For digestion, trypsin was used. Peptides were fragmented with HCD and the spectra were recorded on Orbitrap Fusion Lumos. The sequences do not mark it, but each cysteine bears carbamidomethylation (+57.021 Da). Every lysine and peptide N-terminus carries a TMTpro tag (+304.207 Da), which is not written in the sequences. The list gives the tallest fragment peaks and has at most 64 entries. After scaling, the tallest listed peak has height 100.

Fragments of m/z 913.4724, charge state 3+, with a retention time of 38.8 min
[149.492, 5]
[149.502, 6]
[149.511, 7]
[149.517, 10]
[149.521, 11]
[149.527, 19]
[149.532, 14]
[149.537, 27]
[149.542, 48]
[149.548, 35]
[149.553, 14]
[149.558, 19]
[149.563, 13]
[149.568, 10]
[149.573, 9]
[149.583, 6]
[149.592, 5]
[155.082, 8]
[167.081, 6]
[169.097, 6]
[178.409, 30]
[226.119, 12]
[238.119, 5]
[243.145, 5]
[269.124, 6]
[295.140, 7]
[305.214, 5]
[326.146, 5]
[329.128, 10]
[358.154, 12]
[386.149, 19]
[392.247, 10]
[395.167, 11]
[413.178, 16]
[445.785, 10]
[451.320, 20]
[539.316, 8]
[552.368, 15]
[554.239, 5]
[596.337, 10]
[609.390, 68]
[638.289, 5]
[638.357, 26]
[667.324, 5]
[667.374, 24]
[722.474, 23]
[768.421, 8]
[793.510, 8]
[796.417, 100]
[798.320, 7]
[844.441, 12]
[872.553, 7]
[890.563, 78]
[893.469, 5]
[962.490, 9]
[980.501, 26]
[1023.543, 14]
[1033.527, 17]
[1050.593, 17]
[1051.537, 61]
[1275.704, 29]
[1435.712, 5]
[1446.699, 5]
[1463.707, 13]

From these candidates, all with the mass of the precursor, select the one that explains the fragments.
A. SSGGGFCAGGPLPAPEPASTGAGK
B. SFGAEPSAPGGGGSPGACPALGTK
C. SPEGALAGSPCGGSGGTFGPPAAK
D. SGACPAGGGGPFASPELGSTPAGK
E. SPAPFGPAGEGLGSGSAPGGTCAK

Option B, SFGAEPSAPGGGGSPGACPALGTK. Matched b and y fragment ions: 2 for A, 20 for B, 2 for C, 2 for D and 2 for E.

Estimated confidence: 99%
Peak labels: int PG (155.082); int AP (169.097); int APG (226.119); int PGGG (269.124); intact tag (305.214); int PGGGG (326.146); int ACP (329.128); int PGAC (386.149); b1+ (392.247); int PGGGGS (413.178); y6++ (445.785); y1+ (451.320); b2+ (539.316); y2+ (552.368); int PGACPA (554.239); b3+ (596.337); y3+ (609.390); y10++ (638.357); b4+ (667.374); y4+ (722.474); a5+ (768.421); y5+ (793.510); b5+ (796.417); y16++ (844.441); y6-H2O+ (872.553); y6+ (890.563); b6+ (893.469); b7-H2O+ (962.490); b7+ (980.501); a8+ (1023.543); b8-H2O+ (1033.527); y7+ (1050.593); b8+ (1051.537); y10+ (1275.704); a14+ (1435.712); b14+ (1463.707)